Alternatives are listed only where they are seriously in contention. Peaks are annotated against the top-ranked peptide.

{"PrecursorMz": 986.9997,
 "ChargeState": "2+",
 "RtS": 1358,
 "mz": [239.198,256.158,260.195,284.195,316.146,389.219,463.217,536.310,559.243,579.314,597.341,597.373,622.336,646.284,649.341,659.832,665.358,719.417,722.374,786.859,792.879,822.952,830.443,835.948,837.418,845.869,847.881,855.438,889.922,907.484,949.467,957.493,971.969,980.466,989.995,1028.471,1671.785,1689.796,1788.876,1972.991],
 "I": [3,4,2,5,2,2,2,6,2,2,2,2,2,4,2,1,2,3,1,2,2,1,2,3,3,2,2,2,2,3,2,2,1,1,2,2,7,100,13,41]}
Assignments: 260.195 [y2] | 536.310 [y4] | 665.358 [y5] | 1689.796 [y15] | 1788.876 [y16] | 284.195 [b3] | 1671.785 [y15-H2O] | 1972.991 [precursor]
Rank 1: LAVPGGTYTSDFVEFEIK
How sure: 90%
Molecular formula: C92H137N19O29
Calculated mass: 1971.9830 Da
Matched intensity: 73%
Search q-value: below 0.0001
Protein match: Serine/threonine-protein kinase TOR1 (TOR1, P35169)
Location: 188-205
Species: Saccharomyces cerevisiae
Measured neutral mass: 1971.985 Da
Order taken from the database: L1-A2, P4-V13, F15-E16, I17-K18

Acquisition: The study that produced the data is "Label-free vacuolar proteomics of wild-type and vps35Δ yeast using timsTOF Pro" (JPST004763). Sample origin: Saccharomyces cerevisiae. Recorded for this sample: strain: BY4741; material: isolated vacuoles; genotype: vps35 deletion; time: stationary phase. The peptides come from proteins digested with trypsin. Instrument used: timsTOF Pro.